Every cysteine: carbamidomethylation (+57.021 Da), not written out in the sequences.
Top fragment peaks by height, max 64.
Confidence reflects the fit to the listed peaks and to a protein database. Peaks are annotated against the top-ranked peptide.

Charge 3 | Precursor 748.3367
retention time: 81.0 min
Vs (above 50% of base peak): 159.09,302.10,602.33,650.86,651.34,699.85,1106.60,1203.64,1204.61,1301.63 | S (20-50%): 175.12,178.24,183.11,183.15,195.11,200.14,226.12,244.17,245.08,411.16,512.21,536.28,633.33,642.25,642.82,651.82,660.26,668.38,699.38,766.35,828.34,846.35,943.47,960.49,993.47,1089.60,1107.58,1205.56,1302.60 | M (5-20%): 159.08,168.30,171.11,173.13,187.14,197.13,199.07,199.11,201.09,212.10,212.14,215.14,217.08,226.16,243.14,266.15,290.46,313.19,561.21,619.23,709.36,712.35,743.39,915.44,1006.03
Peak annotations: 244.17 (y2 +PK), 411.16 (y3 +S[+79.9663]), 766.35 (y6 +LNQ), 993.47 (y8 +NL), 1301.63 (y11 +PPN), 699.85 (y12^2 +P), 512.21 (b5), 226.16 (y2-H2O), 313.19 (y3-H3PO4), 668.38 (y6-H3PO4), 1106.60 (y10-H3PO4), 1203.64 (y11-H3PO4), 602.33 (y11-H3PO4^2), 650.86 (y12-H3PO4^2), 183.11 (a2), 302.10 (internal DEG), 536.28 (internal PPNNL), 159.09 (W immonium)
Peptide call: [-17.0265]-QVDEGM[+15.9949]WPPPNNLLNQS[+79.9663]PK
Est. probability: 90%
Also possible: n/a
Mods: cyclisation to pyroglutamate on the N-terminus, oxidation on M6 and phosphorylation on S17; Chemical formula: C95H144N25O34PS; Monoisotopic mass: 2241.9766 Da; Error: +5.2 ppm; Explained intensity: 42%; Source protein: SRC kinase signaling inhibitor 1 (Srcin1, Q9QWI6)

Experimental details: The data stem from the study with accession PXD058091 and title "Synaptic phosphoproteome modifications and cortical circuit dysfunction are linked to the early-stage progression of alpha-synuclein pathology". Biological source: Mus musculus. Sample conditions: strain: C57; material: sensorimotor cortex homogenate; treatment: monomeric alpha-synuclein (control); time: 3 months post-injection; extract: phosphopeptide enrichment (PolyMAC). The digesting enzyme was trypsin. The mass spectrometer used was Orbitrap Fusion Lumos, with HCD as the fragmentation method.